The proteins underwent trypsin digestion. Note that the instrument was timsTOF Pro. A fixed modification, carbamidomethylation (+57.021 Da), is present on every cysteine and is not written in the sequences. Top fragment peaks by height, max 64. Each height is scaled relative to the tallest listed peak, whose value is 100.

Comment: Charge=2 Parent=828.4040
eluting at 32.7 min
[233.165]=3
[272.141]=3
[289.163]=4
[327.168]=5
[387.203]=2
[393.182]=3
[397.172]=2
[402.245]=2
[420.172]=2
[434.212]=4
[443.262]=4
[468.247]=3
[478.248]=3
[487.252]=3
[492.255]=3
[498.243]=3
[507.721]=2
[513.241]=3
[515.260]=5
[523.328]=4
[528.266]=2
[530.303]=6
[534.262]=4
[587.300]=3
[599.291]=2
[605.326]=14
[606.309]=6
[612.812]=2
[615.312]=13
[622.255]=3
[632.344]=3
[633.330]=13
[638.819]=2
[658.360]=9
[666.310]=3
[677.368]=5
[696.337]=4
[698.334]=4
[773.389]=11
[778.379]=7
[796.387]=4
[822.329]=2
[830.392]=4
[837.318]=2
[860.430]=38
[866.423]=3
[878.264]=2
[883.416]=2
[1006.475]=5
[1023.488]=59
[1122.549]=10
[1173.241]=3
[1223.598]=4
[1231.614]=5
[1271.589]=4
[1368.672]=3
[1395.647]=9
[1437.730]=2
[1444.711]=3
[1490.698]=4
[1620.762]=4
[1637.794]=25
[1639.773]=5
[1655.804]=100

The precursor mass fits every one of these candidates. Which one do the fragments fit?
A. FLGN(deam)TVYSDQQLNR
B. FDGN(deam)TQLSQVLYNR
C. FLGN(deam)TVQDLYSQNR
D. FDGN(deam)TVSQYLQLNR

FLGN(deam)TVYSDQQLNR, labeled A.

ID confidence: 0.98
Fragment ions: parent+ 1655.804, y8+ 1023.488, y7+ 860.430, a6+ 605.326, b6-H2O+ 615.312, b6+ 633.330, y6+ 773.389, y9+ 1122.549, y12+ 1395.647, y5+ 658.360, b7-H2O+ 778.379, y4+ 530.303, y8-NH3+ 1006.475, y13-H2O+ 1490.698, b7+ 796.387, y2+ 289.163, b5+ 534.262, y10+ 1223.598, y12++ 698.334, a2+ 233.165, y3+ 402.245, b8+ 883.416